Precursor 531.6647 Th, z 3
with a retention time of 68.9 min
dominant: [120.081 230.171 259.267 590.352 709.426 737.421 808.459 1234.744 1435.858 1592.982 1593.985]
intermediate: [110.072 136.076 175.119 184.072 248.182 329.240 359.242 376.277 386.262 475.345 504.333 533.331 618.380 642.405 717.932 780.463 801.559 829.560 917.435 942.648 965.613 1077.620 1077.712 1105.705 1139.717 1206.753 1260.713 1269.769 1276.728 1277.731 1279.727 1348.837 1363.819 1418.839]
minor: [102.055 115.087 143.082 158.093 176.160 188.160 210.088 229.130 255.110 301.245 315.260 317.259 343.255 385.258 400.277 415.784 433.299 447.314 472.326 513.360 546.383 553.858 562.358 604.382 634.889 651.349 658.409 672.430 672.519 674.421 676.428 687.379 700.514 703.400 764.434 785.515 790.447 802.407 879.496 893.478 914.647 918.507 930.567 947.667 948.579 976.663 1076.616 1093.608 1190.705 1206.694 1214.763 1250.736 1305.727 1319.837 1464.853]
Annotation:
175.119: y1 +R
359.242: y3 +LA
651.349: y5 +YE
764.434: y6 +L
893.478: y7 +E
1250.736: y8 +K(+229.16)
343.255: b1 +(+229.16)-L
700.514: b2 +K(+229.16)
829.560: b3 +E
942.648: b4 +L
1105.705: b5 +Y
1234.744: b6 +E
674.421: b7^2 +L
158.093: y1-17
229.130: y2-17
315.260: a1
672.519: a2
801.559: a3
914.647: a4
1077.712: a5
1206.753: a6
1592.982: precursor
102.055: immonium E
136.076: immonium Y
230.171: cleaved tag
1593.985: precursor isotope
Best hit: (+229.16)-LK(+229.16)ELYELAR
Reliability: 0.90
PTMs: a TMT 6/10/11-plex tag on the N-terminus and a TMT 6/10/11-plex tag on K2
Protein: Transcription termination factor Rho (rho, Q03222)
Measured neutral mass: 1591.972 Da

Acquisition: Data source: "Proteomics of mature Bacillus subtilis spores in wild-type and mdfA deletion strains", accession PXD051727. The sample was prepared from Bacillus subtilis PY79. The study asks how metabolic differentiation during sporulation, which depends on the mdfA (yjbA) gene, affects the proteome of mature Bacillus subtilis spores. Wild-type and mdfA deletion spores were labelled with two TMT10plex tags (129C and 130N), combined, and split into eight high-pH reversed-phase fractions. The digest was prepared with trypsin. Analysis was carried out on Orbitrap Fusion.